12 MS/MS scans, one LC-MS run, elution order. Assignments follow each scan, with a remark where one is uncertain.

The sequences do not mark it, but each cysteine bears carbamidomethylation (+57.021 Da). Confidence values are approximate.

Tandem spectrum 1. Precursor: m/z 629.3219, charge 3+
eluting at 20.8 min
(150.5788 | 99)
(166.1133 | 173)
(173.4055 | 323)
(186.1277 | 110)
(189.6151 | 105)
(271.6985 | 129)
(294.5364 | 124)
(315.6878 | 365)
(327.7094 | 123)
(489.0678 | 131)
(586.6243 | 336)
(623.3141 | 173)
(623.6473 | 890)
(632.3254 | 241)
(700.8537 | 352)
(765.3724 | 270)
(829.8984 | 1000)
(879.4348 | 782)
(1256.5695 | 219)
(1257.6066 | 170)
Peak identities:
ion	m/z
y2++ +RR	166.1133
y5++ +GIE	315.6878
y11++	632.3254
y12++ +H	700.8537
y13++ +E	765.3724
y14++ +E	829.8984
y15++ +V	879.4348
y15+++	586.6243
b5	623.3141
parent-NH3+++	623.6473
Proposed sequence: KVEEHIANYGDGIERR
Estimated confidence: fairly confident
Not ruled out: none found

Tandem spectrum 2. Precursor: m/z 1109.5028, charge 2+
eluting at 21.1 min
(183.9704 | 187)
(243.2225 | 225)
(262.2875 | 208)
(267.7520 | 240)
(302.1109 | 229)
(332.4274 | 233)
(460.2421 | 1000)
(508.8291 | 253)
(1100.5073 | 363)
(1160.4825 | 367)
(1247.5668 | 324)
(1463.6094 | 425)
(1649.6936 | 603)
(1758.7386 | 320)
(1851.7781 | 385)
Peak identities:
ion	m/z
y4	460.2421
y14	1463.6094
y16 +GE	1649.6936
y18 +TT	1851.7781
b18	1758.7386
parent-H2O++	1100.5073
Proposed sequence: VPVATTGESESAEDGEAQPDTK
Estimated confidence: tentative
Not ruled out: none found

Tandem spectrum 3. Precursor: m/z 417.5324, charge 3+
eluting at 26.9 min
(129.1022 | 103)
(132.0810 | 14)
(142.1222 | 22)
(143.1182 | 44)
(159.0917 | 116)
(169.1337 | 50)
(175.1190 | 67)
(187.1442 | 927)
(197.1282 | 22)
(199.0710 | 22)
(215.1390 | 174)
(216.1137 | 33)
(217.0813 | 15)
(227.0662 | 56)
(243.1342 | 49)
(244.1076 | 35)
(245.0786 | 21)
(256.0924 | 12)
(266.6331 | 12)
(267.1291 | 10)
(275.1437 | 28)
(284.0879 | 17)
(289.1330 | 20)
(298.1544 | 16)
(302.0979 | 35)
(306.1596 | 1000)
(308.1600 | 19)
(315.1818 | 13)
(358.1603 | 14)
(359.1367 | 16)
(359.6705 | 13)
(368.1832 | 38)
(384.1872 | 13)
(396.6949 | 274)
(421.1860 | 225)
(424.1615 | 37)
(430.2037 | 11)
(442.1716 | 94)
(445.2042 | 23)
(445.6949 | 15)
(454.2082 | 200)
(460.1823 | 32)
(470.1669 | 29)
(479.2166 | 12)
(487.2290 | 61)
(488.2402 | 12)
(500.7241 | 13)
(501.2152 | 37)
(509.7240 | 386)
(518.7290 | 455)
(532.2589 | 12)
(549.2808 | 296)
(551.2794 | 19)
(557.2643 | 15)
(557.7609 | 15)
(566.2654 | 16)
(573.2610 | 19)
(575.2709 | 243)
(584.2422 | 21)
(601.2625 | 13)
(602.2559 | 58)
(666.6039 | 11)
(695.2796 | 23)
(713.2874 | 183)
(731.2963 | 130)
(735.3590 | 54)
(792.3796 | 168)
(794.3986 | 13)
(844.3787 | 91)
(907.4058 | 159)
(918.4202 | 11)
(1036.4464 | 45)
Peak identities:
ion	m/z
y1 +R	175.1190
y2 +M	306.1596
y3 +D	421.1860
y4 +K	549.2808
y4++	275.1437
y5 +W	735.3590
y5++	368.1832
y6 +G	792.3796
y6++	396.6949
y7 +D	907.4058
y7++	454.2082
y8 +E	1036.4464
y8++	518.7290
y9++ +L	575.2709
b2 +TL	215.1390
y2-NH3	289.1330
y4-NH3	532.2589
y4-NH3++	266.6331
y5-NH3++	359.6705
y7-H2O++	445.2042
y7-NH3++	445.6949
y8-H2O++	509.7240
y9-H2O++	566.2654
b2-H2O	197.1282
a2	187.1442
int GW-CO	216.1137
int ED-CO	217.0813
int ED-H2O	227.0662
int LE	243.1342
int GW	244.1076
int ED	245.0786
int EDG-H2O	284.0879
int EDG	302.0979
int WK	315.1818
int LED	358.1603
int DGW	359.1367
int DGWK	487.2290
Imm-W	159.0917
Proposed sequence: TLEDGWKDMR
Estimated confidence: confident
Not ruled out: none found

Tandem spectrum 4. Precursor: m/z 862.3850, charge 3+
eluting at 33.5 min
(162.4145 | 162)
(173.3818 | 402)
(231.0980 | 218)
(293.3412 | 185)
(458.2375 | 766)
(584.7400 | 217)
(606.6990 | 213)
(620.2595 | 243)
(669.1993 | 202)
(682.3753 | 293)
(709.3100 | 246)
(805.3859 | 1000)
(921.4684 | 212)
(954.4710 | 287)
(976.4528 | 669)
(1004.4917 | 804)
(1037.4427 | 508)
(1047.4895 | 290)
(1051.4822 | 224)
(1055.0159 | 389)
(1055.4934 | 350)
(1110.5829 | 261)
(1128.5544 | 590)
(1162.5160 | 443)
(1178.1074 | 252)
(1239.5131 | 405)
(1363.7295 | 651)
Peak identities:
ion	m/z
y4	458.2375
y7 +PSY	805.3859
y9 +GN	976.4528
y10 +A	1047.4895
y11 +D	1162.5160
b10	1037.4427
b12 +MA	1239.5131
Proposed sequence: YNQM[Oxidation]GVAAADMALADAGNPSYPADR
Estimated confidence: fairly confident
Not ruled out: none found

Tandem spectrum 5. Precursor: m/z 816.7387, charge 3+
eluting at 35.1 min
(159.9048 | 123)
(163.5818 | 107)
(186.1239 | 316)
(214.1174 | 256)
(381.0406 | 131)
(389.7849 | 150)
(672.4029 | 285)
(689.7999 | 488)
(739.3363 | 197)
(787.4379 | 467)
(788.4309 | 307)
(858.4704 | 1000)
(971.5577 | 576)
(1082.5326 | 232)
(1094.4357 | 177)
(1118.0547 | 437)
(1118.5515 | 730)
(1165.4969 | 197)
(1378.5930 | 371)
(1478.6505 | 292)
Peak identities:
ion	m/z
y6	672.4029
y7 +D	787.4379
y8 +A	858.4704
y9 +L	971.5577
y20++	1082.5326
y21++ +A	1118.0547
b2 +NV	214.1174
b13	1378.5930
b13++	689.7999
b14++ +V	739.3363
a2	186.1239
y21++ 13C	1118.5515
Proposed sequence: NVAAGYRDTGDEEVLADAEVVVR
Estimated confidence: fairly confident
Not ruled out: none found

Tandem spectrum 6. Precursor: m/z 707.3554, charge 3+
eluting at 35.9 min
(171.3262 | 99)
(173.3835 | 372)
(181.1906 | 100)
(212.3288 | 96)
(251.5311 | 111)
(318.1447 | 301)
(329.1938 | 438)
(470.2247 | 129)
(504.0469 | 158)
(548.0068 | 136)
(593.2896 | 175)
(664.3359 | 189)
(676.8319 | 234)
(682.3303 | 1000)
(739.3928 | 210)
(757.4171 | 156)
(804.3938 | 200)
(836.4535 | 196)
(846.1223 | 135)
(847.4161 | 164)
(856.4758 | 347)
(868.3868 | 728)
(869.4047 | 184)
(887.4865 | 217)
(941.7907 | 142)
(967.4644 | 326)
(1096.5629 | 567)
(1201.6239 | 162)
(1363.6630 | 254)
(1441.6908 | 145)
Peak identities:
ion	m/z
y5	593.2896
y6 +A	664.3359
y8 +GM[Oxidation]	868.3868
y9 +V	967.4644
y13	1363.6630
y13++	682.3303
b8	757.4171
y8-CH4SO	804.3938
b5-H2O	470.2247
b8-H2O	739.3928
b9-H2O	836.4535
Proposed sequence: SAISEVGLPEGLVGM[Oxidation]ATETSR
Estimated confidence: fairly confident
Not ruled out: none found

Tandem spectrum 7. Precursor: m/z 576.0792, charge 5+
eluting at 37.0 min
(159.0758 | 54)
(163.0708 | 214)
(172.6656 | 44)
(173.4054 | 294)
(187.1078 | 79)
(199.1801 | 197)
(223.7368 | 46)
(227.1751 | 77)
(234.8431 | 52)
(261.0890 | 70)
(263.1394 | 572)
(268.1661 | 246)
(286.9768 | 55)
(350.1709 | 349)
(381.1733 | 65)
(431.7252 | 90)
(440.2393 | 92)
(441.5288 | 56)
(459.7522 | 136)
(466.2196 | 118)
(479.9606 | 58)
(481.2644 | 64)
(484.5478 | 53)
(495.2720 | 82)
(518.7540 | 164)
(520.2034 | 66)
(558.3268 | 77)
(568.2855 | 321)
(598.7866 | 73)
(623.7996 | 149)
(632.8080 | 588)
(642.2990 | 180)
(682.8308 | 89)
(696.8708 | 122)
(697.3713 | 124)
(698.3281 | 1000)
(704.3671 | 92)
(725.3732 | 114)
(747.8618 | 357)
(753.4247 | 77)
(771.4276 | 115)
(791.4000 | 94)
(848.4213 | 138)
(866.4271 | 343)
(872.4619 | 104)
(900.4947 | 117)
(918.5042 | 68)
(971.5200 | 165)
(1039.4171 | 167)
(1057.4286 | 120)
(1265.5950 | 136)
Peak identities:
ion	m/z
y3 +QHR	440.2393
y6 +GID	725.3732
y7++ +H	431.7252
y9++ +SS	518.7540
y10++ +V	568.2855
y11++ +E	632.8080
y12++ +M	698.3281
y13++ +V	747.8618
b2 +LL	227.1751
b11++	598.7866
b12++ +S	642.2990
y11-H2O++	623.7996
b12-H2O	1265.5950
b13-H2O++	682.8308
a2	199.1801
int GT	159.0758
int SV	187.1078
int ME	261.0890
Proposed sequence: LLADMLHDGTESVVMEVSSHGIDQHR
Estimated confidence: fairly confident
Not ruled out: none found

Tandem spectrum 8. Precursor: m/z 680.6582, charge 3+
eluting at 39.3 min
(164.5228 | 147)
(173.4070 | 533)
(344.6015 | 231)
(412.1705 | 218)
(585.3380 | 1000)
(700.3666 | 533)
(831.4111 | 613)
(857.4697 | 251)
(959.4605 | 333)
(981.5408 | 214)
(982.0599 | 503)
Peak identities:
ion	m/z
y5	585.3380
y6 +D	700.3666
y7 +M	831.4111
y8 +Q	959.4605
Proposed sequence: MVTCLAYELQMDPAELR
Estimated confidence: fairly confident
Not ruled out: none found

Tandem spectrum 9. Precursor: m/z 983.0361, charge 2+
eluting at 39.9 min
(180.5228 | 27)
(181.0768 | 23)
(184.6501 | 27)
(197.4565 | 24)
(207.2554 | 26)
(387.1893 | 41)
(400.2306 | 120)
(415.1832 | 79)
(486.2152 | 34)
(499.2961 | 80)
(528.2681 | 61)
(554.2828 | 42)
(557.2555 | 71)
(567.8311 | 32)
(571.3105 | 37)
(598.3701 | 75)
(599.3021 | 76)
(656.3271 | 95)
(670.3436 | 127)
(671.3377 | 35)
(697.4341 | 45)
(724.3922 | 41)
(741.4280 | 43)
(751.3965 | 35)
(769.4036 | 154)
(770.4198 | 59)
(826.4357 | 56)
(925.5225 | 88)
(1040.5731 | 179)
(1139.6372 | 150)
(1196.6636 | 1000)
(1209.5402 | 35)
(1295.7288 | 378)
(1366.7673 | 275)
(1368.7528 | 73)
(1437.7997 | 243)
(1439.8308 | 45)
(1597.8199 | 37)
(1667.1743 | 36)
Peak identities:
ion	m/z
y4	400.2306
y5 +V	499.2961
y6 +V	598.3701
y7 +V	697.4341
y10 +DEV	1040.5731
y11 +V	1139.6372
y12 +G	1196.6636
y13 +V	1295.7288
y14 +A	1366.7673
y15 +A	1437.7997
b4	415.1832
b5 +L	528.2681
b6 +A	599.3021
b7 +A	670.3436
b8 +V	769.4036
b9 +G	826.4357
b8-H2O	751.3965
a4	387.1893
a6	571.3105
Proposed sequence: LGDELAAVGVDEVVVVGAPR
Estimated confidence: confident
Not ruled out: none found

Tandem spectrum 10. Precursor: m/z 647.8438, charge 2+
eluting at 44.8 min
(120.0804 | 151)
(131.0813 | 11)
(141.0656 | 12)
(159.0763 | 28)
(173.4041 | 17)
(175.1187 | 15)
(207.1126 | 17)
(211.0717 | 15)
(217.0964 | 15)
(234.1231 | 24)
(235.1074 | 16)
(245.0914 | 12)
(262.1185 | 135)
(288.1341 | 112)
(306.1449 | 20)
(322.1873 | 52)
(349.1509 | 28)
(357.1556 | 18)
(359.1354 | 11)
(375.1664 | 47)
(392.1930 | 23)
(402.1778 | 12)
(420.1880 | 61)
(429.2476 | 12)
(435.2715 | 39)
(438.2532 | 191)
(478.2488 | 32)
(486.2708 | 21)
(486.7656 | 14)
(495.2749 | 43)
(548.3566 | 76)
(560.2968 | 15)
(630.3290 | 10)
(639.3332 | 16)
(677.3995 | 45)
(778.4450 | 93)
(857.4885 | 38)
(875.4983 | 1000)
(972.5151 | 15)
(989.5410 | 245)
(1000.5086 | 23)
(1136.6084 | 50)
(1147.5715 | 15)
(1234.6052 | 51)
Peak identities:
ion	m/z
y1 +R	175.1187
y2 +F	322.1873
y3 +I	435.2715
y4 +L	548.3566
y5 +E	677.3995
y6 +T	778.4450
y7 +P	875.4983
y7++	438.2532
y8 +N	989.5410
y8++	495.2749
y9 +F	1136.6084
b2 +AS	159.0763
b3 +F	306.1449
b4 +N	420.1880
y7-H2O	857.4885
y7-H2O++	429.2476
y8-NH3	972.5151
y8-H2O++	486.2708
y8-NH3++	486.7656
y9-NH3++	560.2968
b2-H2O	141.0656
b3-H2O	288.1341
b4-H2O	402.1778
a2	131.0813
a4	392.1930
parent-NH3++	639.3332
int SF-CO	207.1126
int SF-H2O	217.0964
int FN-CO	234.1231
int SF	235.1074
int FN	262.1185
int SFN	349.1509
Imm-F	120.0804
Proposed sequence: ASFNPTELIFR
Estimated confidence: confident
Not ruled out: none found

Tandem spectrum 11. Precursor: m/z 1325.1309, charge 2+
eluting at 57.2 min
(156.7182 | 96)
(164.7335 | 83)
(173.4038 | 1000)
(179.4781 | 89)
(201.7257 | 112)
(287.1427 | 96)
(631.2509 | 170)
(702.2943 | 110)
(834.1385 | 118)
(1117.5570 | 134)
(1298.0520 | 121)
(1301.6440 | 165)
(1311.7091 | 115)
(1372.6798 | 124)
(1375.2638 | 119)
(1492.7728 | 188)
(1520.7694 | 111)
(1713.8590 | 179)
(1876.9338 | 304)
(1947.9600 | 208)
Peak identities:
ion	m/z
y10	1301.6440
y11 +A	1372.6798
y14 +LDL	1713.8590
y15 +Y	1876.9338
y16 +A	1947.9600
b6	631.2509
b7 +A	702.2943
Proposed sequence: ACQEAAAAYLDLATFFEQEYLPK
Estimated confidence: fairly confident
Not ruled out: none found

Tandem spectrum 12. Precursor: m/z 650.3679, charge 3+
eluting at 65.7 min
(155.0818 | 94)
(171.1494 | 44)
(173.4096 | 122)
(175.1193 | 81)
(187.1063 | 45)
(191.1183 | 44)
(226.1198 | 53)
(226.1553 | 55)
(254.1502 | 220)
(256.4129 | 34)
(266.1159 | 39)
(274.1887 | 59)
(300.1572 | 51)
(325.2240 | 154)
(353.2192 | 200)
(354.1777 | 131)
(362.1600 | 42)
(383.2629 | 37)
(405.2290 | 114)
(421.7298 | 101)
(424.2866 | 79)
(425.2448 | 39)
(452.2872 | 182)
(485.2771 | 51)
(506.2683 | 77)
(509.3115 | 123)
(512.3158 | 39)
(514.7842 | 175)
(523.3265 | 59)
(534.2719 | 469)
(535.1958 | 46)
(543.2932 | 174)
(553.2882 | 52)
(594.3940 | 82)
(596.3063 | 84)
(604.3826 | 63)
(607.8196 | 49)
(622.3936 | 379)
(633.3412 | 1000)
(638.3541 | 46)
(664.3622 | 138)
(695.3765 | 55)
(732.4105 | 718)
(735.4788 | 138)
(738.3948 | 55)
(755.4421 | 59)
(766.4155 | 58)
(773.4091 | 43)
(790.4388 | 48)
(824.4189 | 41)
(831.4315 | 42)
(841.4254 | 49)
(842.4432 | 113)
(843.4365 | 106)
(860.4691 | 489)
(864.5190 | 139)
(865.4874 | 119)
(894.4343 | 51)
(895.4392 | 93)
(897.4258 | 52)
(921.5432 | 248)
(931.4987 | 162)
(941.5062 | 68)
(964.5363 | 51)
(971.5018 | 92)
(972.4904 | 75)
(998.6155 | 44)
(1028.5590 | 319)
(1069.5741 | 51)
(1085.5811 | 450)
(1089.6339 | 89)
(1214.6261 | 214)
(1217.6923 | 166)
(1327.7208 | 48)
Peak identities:
ion	m/z
y1 +R	175.1193
y2 +V	274.1887
y3 +M	405.2290
y4 +E	534.2719
y5 +V	633.3412
y6 +V	732.4105
y7 +Q	860.4691
y8 +A	931.4987
y9 +P	1028.5590
y9++	514.7842
y10 +G	1085.5811
y10++	543.2932
y11 +E	1214.6261
y11++	607.8196
y12++ +I	664.3622
b2 +GP	155.0818
b3 +V	254.1502
b4 +V	353.2192
b5 +V	452.2872
b6 +G	509.3115
b7 +I	622.3936
b8 +I	735.4788
b9 +E	864.5190
b10 +G	921.5432
b12 +PA	1089.6339
b13 +Q	1217.6923
y7-NH3	843.4365
y7-H2O++	421.7298
y9-NH3++	506.2683
y15-NH3++	790.4388
b7-H2O	604.3826
a3	226.1553
a4	325.2240
int GPA	226.1198
int IEG	300.1572
int GPAQ	354.1777
Proposed sequence: GPVVVGIIEGPAQVVEMVR
Estimated confidence: confident
Not ruled out: none found

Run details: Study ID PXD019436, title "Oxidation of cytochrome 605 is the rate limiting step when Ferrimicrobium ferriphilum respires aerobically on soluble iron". The biological material was derived from Ferrimicrobium acidiphilum DSM 19497. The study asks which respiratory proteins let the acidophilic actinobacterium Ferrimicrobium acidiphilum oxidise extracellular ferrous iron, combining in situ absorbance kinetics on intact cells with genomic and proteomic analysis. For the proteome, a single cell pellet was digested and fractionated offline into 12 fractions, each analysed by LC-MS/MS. Experimental condition: strain: DSM 19497; material: cells. Digestion protease: trypsin. Mass spectrometer: Orbitrap Fusion. Fragmentation method: HCD.